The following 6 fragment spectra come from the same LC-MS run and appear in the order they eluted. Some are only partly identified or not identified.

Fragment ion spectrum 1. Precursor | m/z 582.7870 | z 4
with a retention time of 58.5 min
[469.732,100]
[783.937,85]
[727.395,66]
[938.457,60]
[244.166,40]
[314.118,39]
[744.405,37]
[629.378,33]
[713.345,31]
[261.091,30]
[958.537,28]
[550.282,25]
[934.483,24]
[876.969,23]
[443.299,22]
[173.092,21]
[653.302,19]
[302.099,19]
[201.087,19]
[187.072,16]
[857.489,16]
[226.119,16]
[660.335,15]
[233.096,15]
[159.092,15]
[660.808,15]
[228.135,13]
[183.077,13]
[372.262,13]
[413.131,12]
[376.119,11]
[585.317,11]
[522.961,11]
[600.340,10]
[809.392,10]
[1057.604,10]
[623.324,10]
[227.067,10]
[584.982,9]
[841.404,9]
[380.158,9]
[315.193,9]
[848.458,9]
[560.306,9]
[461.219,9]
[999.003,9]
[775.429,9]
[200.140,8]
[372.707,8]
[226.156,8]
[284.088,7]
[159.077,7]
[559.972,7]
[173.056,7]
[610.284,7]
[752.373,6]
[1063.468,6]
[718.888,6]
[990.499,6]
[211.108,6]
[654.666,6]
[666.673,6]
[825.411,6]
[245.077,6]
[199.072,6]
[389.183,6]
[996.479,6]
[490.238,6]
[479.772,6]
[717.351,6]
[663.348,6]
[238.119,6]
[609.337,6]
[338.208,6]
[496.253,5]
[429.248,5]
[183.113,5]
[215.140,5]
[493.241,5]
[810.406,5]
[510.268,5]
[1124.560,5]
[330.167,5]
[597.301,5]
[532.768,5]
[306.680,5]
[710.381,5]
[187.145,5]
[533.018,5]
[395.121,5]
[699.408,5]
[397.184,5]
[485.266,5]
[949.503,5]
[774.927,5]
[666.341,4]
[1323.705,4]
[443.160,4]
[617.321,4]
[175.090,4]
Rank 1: EAMEDGEID[-18.0106]GNKVTLDWAKPK 85%
Theoretical neutral mass: 2327.1104 Da; Precursor error: +3.7 ppm; Explained intensity: 62%; Neutral mass: 2327.119 Da; Residues the ladder does not order: E1-A2, D9-K12, P20-K21
Peak identities:
783.937: y14++
727.395: y13++
244.166: y2+
314.118: b3-H2O+
744.405: y6+
629.378: y5+
261.091: internal-ME
958.537: y8+
934.483: y17++
876.969: y16++
443.299: y4+
173.092: a2+
302.099: internal-EDG
201.087: b2+
187.072: internal-GE
857.489: y7+
233.096: internal-ME-CO
159.092: imm(W)
183.077: b2-H2O+
372.262: y3+
376.119: internal-MED
585.317: y16+++ isotope
522.961: y14+++
1057.604: y9+
623.324: y17+++
227.067: internal-ED-H2O
584.982: y16+++
315.193: y5++
848.458: y15++
999.003: y18++
775.429: y14-NH3++
200.140: internal-AK
372.707: y6++
226.156: y2-H2O+
284.088: internal-EDG-H2O
159.077: internal-GE-CO
173.056: internal-DG
718.888: y13-NH3++
990.499: y18-NH3++
211.108: internal-ID[-18.0106]
666.673: y18+++ isotope
245.077: internal-ED
479.772: y8++
429.248: y7++
183.113: internal-ID[-18.0106]-CO
215.140: internal-TL
330.167: internal-TLD
532.768: y19++++
306.680: y5-NH3++
187.145: internal-TL-CO
533.018: y19++++ isotope
397.184: internal-D[-18.0106]GNK
485.266: y13+++
774.927: y14-H2O++
666.341: y18+++
443.160: b4-H2O+

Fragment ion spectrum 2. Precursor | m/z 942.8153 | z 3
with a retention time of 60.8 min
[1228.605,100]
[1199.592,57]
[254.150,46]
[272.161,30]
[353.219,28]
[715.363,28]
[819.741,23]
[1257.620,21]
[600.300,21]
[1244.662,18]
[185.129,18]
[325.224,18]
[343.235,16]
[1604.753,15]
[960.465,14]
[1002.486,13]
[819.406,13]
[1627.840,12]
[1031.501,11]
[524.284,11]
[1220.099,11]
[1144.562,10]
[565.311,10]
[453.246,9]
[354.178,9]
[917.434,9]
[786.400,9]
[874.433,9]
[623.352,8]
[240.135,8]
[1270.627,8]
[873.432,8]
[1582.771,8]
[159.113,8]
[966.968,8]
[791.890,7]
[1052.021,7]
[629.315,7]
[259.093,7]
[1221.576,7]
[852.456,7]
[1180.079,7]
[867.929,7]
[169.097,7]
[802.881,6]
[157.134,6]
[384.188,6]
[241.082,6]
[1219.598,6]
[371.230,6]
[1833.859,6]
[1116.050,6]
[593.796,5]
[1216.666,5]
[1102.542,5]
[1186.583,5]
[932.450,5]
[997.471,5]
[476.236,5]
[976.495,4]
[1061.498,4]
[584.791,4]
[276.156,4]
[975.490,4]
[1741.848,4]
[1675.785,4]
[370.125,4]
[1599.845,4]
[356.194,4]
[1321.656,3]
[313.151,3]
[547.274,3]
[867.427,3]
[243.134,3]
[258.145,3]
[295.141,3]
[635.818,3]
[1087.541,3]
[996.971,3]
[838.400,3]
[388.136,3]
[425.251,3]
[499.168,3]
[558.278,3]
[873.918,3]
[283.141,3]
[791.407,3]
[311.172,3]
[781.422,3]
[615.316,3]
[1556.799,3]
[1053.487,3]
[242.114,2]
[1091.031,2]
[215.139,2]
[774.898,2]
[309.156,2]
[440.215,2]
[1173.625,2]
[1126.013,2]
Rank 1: unidentified
Neutral mass: 2825.424 Da

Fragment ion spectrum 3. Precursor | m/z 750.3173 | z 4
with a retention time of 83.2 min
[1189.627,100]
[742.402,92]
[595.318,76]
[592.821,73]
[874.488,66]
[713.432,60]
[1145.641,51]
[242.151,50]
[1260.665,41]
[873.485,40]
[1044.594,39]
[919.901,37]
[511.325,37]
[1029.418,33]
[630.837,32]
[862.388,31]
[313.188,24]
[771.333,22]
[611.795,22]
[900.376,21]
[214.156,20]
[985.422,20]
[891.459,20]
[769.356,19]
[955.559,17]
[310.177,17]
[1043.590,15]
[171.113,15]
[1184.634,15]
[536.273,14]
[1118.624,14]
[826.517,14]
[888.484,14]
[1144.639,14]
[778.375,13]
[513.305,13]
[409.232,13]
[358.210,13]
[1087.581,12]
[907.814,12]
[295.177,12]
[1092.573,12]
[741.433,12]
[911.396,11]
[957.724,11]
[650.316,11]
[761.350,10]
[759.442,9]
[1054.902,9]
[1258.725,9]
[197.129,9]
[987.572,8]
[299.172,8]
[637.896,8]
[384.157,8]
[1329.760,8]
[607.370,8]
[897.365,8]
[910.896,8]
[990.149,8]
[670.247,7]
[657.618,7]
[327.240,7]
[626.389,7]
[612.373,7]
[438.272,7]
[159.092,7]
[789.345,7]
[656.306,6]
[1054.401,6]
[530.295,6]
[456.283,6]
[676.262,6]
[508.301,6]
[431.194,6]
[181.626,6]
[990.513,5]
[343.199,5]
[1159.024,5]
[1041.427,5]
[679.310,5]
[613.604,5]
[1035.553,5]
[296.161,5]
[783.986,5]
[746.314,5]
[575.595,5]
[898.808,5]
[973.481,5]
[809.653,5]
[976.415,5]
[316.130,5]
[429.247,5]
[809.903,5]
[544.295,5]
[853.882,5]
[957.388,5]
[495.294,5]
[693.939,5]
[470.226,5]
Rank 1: KPEDWDEEMDGEWEPPVIQNPEYK and a calcium ion in place of two protons (+37.947 Da), position not fixed by the fragments 90%
Neutral mass: 2997.240 Da
Peak identities:
592.821: y10++
919.901: y15++
1029.418: b8+
862.388: y14++
771.333: b6+
900.376: b7+
985.422: y16++
891.459: y7+
769.356: y12++
310.177: y2+
1184.634: y10+
536.273: y4+
778.375: y6+
1087.581: y9+
907.814: b14++
911.396: y15-NH3++
650.316: y5+
761.350: y6-NH3+
1054.902: b17++ isotope
910.896: y15-H2O++
438.272: internal-PVIQ
159.092: imm(W)
656.306: b5+
1054.401: b17++
1041.427: y17-NH3++
898.808: b14-H2O++
976.415: y16-H2O++
544.295: y9++
853.882: y14-NH3++
470.226: b4+

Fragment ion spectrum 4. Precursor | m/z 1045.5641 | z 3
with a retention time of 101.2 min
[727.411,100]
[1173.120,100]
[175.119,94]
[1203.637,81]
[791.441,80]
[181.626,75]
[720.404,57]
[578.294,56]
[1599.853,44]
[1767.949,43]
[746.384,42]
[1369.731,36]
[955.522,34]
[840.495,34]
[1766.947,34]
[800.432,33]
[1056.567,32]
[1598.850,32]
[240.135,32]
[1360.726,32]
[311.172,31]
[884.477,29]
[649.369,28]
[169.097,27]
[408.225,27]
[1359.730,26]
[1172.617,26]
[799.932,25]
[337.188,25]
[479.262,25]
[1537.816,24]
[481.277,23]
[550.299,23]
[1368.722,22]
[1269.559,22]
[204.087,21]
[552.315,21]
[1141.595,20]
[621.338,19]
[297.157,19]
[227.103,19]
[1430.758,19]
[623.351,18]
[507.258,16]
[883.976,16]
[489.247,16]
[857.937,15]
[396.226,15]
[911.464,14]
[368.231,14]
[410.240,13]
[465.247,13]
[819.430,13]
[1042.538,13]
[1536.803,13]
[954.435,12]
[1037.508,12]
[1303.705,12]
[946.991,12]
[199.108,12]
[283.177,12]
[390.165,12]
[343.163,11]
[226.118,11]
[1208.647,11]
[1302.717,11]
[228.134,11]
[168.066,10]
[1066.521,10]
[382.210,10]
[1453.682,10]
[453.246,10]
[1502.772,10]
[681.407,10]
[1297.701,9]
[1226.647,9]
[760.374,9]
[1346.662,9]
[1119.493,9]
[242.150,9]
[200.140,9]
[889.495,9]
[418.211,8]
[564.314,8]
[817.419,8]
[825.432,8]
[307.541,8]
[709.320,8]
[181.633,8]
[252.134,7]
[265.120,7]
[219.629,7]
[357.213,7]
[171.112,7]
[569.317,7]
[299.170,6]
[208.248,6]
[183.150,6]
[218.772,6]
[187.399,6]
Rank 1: AAPAPAAAVAPPGPSAAPAPAAGVFTDIPIS[+27.9949]NIR 80%
Neutral mass: 3133.670 Da
Peak identities:
727.411: y6+
175.119: y1+
1203.637: y10+
791.441: b10+
720.404: b9+
1599.853: y15+ isotope
1767.949: y17+ isotope
1369.731: b17+ isotope
955.522: y8+
840.495: y7+
1766.947: y17+
800.432: y15++ isotope
1056.567: y9+
1598.850: y15+
240.135: b3+
1360.726: y12+ isotope
311.172: b4+
884.477: y17++ isotope
169.097: internal-AP
408.225: b5+
1359.730: y12+
1172.617: y24++
799.932: y15++
337.188: internal-APAP
479.262: b6+
481.277: internal-PAAAVA
550.299: b7+
1368.722: b17+
621.338: b8+
297.157: internal-PAAG
1430.758: y13+
507.258: internal-PPGPSA
883.976: y17++
396.226: internal-PAAGV
410.240: internal-PAAAV
465.247: internal-PAPAAG
283.177: a4+
343.163: internal-IS[+27.9949]N
1208.647: b15-H2O+
1302.717: y11+
228.134: internal-NI
1297.701: b16+
1226.647: b15+
242.150: internal-AAV
200.140: internal-NI-CO
252.134: internal-PPG
171.112: internal-AV
299.170: internal-AAGV

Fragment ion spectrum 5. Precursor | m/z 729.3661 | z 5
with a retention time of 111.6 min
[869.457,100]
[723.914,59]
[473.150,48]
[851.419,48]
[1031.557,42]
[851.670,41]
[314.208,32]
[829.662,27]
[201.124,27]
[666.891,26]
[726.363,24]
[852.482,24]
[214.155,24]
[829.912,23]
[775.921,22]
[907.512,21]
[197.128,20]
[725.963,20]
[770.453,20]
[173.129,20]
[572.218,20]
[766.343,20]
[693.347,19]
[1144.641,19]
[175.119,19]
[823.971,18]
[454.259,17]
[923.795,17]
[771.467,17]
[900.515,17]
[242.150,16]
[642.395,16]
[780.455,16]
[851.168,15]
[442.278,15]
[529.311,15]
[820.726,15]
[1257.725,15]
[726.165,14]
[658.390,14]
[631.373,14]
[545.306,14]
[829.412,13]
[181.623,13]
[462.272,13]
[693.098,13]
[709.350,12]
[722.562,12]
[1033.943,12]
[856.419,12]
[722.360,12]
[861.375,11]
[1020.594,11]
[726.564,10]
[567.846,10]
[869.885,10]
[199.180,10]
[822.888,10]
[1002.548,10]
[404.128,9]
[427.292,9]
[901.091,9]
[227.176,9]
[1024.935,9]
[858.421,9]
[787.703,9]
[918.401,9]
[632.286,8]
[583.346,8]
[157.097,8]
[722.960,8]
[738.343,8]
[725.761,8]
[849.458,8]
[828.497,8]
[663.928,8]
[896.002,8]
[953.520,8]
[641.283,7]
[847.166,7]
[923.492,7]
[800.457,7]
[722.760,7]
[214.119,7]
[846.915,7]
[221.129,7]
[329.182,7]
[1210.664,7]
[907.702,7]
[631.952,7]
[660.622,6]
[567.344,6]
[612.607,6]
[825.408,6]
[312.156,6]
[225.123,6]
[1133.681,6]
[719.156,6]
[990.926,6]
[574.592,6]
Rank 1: QLSPTEAFPVLVGDMDNSGSLNAQIIHQLSPGLR plus a calcium ion in place of two protons (+37.947 Da), site not determined 90%
Neutral mass: 3641.794 Da
Peak identities:
723.914: y13++
666.891: y12++
726.363: precursor-NH3^5 2nd isotope
852.482: y16++
214.155: a2+
907.512: y8+
725.963: precursor-NH3^5
770.453: y7+
175.119: y1+
823.971: y15++
454.259: y8++
923.795: y26+++
242.150: b2+
642.395: y6+
780.455: y14++
442.278: y4+
529.311: y5+
820.726: y23+++
726.165: precursor-NH3^5 isotope
631.373: y11++
709.350: b7-H2O+
856.419: b8-H2O+
1020.594: y9+
726.564: precursor-NH3^5 3rd isotope
858.421: y24+++
787.703: y22+++
725.761: precursor-H2O^5
896.002: y17++
329.182: b3+
567.344: y10++
312.156: b3-NH3+
225.123: b2-NH3+
1133.681: y10+

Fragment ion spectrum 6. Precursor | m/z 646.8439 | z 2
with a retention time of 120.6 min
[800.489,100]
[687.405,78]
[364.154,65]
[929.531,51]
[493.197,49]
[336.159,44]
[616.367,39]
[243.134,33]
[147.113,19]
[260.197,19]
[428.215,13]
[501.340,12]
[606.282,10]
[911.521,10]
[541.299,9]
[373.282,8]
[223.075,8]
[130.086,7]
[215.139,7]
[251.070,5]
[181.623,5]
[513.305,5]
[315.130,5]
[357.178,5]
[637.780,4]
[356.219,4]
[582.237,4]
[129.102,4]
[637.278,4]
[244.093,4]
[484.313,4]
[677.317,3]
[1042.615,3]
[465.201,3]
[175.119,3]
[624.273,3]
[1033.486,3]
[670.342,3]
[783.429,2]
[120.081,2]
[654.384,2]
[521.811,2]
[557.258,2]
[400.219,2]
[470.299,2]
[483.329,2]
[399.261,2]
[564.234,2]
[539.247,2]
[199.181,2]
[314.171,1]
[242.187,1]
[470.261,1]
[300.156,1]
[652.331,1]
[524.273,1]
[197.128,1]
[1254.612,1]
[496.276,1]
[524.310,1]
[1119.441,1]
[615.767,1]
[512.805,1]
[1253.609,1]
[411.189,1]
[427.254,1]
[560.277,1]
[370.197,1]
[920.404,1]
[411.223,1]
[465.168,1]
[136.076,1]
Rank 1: C[+47.9847]VLELADQILK 85%
Theoretical neutral mass: 1291.6694 Da; Precursor error: +3.0 ppm; Explained intensity: 89%; Neutral mass: 1291.673 Da; Residues the ladder does not order: C1-V2
Peak identities:
800.489: y7+
687.405: y6+
364.154: b3+
929.531: y8+
493.197: b4+
336.159: a3+
616.367: y5+
243.134: internal-LE
147.113: y1+
260.197: y2+
428.215: internal-LADQ
501.340: y4+
606.282: b5+
911.521: y8-H2O+
373.282: y3+
223.075: a2+
130.086: y1-NH3+
215.139: internal-LE-CO
251.070: b2+
315.130: internal-ADQ
357.178: internal-DQI
356.219: internal-LEL
129.102: y1-H2O+
244.093: internal-DQ
484.313: y4-NH3+
677.317: b6+
1042.615: y9+
465.201: a4+
1033.486: b9+
521.811: y9++
483.329: y4-H2O+
314.171: internal-ELA
242.187: y2-H2O+
470.261: internal-DQIL
300.156: internal-LAD
512.805: y9-H2O++
427.254: internal-LELA
920.404: b8+

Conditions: The material is from Cricetulus griseus. Experimental condition: strain: CHO-K1GS (non-antibody producing); material: cell pellet; medium: CD FortiCHO with 4 mM L-glutamine; treatment: cycloheximide before harvest; dose: 100 µg/ml for 5 min; time: 96 h (exponential phase). Protease used: trypsin. Instrument: Orbitrap Eclipse (fragmentation by HCD).